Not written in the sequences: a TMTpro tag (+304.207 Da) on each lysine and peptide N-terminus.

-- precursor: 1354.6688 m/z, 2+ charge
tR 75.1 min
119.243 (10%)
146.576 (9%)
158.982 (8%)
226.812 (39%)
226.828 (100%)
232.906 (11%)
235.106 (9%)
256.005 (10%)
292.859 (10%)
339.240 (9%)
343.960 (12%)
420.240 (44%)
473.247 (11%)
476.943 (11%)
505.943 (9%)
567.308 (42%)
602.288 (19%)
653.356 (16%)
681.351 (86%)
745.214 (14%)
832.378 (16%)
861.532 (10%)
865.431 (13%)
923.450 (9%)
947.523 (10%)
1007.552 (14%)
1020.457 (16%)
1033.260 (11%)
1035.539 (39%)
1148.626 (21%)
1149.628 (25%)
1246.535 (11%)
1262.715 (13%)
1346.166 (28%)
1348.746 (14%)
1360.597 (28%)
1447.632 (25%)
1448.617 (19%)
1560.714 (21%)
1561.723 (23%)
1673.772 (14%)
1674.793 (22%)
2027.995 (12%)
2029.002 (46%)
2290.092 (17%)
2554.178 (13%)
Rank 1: DFNPSGIILSGGPESTTEENSPR, probability 0.99
Chemical formula: C109[13C]7H183N29[15N]2O43
Calculated mass: 2707.3262 Da
Bond coverage: 13 of 22
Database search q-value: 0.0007
Order taken from the database: P4-S5, G6-I7, P13-E14, S15-T16, T17-E18, N20-R23
Explained peaks:
420.240,b_1
473.247,y_4
567.308,b_2
602.288,y_5
653.356,a_3
681.351,b_3
832.378,y_7
865.431,b_5
1007.552,a_7
1020.457,y_9
1035.539,b_7
1148.626,b_8
1149.628,b_8 13C
1246.535,y_11
1346.166,prec-NH3^2+
1348.746,b_10
1360.597,y_13
1447.632,y_14
1560.714,y_15
1561.723,y_15 13C
1673.772,y_16
2027.995,y_20

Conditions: The proteins had been digested by trypsin. Instrument for these spectra: Orbitrap Fusion Lumos.